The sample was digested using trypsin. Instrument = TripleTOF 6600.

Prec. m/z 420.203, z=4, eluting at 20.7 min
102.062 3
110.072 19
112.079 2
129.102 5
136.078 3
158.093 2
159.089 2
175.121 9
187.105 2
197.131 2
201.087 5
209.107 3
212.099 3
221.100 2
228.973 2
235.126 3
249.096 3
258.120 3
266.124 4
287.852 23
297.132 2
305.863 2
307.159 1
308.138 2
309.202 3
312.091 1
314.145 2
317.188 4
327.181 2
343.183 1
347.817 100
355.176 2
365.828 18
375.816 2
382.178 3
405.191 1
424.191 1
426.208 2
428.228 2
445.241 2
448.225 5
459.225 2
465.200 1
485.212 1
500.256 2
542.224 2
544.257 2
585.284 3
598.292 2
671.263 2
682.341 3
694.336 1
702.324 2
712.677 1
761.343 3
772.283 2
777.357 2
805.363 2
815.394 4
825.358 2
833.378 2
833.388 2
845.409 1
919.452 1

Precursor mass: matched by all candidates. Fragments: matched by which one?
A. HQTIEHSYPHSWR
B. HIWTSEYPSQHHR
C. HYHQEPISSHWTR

The answer is HQTIEHSYPHSWR, option A.

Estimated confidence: secure
Peak annotations: 175.121 = y1+; 448.225 = y3+; 585.284 = y4+; 682.341 = y5+; 845.409 = y6+; 266.124 = b2+; 833.388 = b7+; 158.093 = y1-NH3+; 249.096 = b2-NH3+; 815.394 = b7-H2O+; 110.072 = H immonium; 136.078 = Y immonium; 159.089 = W immonium